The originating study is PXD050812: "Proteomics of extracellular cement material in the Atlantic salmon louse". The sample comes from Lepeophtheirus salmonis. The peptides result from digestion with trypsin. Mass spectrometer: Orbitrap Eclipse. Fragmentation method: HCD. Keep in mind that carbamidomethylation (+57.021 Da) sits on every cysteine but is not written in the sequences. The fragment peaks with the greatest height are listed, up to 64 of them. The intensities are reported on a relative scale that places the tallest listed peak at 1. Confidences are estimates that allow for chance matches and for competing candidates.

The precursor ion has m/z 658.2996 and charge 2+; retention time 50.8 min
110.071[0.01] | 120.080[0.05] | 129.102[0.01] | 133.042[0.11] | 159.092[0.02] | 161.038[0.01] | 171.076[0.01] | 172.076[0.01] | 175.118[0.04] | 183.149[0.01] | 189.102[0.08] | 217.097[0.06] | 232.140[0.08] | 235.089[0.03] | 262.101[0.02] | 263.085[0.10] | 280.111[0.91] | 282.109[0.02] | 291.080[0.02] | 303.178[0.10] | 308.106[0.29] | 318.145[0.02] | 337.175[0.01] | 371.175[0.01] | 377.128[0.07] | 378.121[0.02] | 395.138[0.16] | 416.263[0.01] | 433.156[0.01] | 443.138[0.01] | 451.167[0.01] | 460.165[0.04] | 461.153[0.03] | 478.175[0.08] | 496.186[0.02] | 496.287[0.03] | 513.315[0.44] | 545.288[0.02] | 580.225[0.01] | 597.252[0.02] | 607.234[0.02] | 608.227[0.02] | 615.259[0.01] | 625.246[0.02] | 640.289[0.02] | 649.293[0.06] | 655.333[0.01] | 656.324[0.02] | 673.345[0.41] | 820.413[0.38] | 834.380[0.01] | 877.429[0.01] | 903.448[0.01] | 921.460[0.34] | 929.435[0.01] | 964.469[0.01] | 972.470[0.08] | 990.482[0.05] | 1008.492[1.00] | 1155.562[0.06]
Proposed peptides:
1) CFSTFCPIAGR, near certain
Formula: C57H86N16O16S2; Precursor mass error: -0.2 ppm; Matched intensity: 85%; Precursor neutral mass: 1314.585 Da; Residues the ladder does not order: none
Fragment ions:
1008.49  y9
280.11  a2
513.32  y5
673.35  y6
820.41  y7
921.46  y8
308.11  b2
395.14  b3
133.04  a1
303.18  y3
232.14  y2
478.18  b4-H2O
377.13  b3-H2O
1155.56  y10
649.29  parent-H2O++
120.08  imm F
990.48  y9-H2O
175.12  y1
496.29  y5-NH3
496.19  b4
656.32  y6-NH3
625.25  b5-H2O
337.18  y6++
371.18  internal CPI
416.26  y4
903.45  y8-H2O